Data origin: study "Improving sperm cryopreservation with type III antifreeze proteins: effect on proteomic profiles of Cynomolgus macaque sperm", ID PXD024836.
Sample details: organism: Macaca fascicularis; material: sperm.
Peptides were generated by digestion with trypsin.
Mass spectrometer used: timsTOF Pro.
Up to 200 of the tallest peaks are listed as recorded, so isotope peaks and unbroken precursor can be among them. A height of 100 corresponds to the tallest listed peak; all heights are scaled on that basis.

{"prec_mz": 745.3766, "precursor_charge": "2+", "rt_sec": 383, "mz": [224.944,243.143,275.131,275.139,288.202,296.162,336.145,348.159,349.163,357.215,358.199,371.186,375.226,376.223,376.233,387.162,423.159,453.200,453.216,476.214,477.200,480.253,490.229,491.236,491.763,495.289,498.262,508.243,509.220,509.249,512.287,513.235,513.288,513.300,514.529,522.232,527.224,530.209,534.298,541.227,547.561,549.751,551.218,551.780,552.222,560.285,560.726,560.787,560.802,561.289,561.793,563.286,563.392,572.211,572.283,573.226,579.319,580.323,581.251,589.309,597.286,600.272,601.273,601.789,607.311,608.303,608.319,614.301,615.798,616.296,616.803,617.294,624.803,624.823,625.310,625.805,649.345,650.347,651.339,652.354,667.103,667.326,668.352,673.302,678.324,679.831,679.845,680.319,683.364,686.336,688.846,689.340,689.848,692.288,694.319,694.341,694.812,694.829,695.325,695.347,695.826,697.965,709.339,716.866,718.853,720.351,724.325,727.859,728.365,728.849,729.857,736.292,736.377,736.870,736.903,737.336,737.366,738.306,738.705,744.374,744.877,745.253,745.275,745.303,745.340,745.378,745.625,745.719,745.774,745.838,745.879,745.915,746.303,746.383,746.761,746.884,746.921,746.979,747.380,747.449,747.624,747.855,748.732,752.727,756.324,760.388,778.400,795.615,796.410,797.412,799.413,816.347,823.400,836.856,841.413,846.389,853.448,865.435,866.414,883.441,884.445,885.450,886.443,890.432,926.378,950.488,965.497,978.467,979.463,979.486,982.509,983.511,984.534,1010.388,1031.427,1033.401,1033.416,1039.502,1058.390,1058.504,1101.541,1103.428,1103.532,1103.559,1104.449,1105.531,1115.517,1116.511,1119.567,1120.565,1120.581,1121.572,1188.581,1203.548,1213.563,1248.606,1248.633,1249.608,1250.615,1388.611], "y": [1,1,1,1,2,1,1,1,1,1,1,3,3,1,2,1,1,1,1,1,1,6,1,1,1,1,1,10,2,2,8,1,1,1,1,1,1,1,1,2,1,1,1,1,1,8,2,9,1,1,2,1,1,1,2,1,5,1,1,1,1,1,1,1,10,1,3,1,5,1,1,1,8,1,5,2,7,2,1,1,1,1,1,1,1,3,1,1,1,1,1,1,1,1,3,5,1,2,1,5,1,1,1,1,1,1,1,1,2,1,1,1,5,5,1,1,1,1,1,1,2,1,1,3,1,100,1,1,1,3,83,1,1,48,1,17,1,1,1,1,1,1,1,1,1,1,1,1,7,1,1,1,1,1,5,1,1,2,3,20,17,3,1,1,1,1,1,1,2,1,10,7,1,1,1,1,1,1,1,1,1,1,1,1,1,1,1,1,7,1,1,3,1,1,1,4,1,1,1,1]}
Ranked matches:
1. LQEHVSFHHSIR	99%
Modifications: none
Formula: C66H100N22O18
Calculated monoisotopic mass: 1488.7586 Da
Precursor mass error: -13.4 ppm
Intensity explained: 52%
Stretches of unproven order: I11-R12
Fragment assignments:
| m/z | ion |
|---|---|
| 745.378 | precursor^2+ |
| 883.441 | y7 |
| 884.445 | y7 isotope |
| 607.311 | b5 |
| 982.509 | y8 |
| 508.243 | b4 |
| 560.787 | y9^2+ isotope |
| 512.287 | y4 |
| 560.285 | y9^2+ |
| 624.803 | y10^2+ |
| 1119.567 | y9 |
| 649.345 | y5 |
| 983.511 | y8 isotope |
| 796.410 | y6 |
| 480.253 | a4 |
| 615.798 | y10-H2O^2+ |
| 736.870 | precursor-NH3^2+ |
| 625.310 | y10^2+ isotope |
| 841.413 | b7 |
| 579.319 | a5 |
| 736.377 | precursor-H2O^2+ |
| 694.341 | b6 |
| 375.226 | y3 |
| 371.186 | b3 |
| 885.450 | y7 2nd isotope |
| 608.319 | b5 isotope |
| 866.414 | y7-NH3 |
| 679.831 | y11-H2O^2+ |
| 865.435 | y7-H2O |
| 509.249 | b4 isotope |
| 509.220 | SFHH internal |
| 650.347 | y5 isotope |
| 288.202 | y2 |
| 978.467 | b8 |
| 688.846 | y11^2+ |
| 1115.517 | b9 |
| 580.323 | a5 isotope |
| 823.400 | b7-H2O |
| 513.288 | y4 isotope |
| 549.751 | b9-NH3^2+ |
| 491.763 | y8^2+ |
| 551.780 | y9-NH3^2+ |
| 453.200 | EHVS internal |
| 601.789 | b10^2+ |
| 737.366 | precursor-NH3^2+ isotope |
| 680.319 | y11-NH3^2+ |
| 1248.633 | y10 |
| 616.296 | y10-H2O^2+ isotope |
| 965.497 | y8-NH3 |
| 778.400 | y6-H2O |
| 561.289 | y9^2+ 2nd isotope |
| 1120.565 | y9 isotope |
| 589.309 | b5-H2O |
| 797.412 | y6 isotope |
| 490.229 | b4-H2O |
| 358.199 | y3-NH3 |
| 357.215 | y3-H2O |
| 1101.541 | y9-H2O |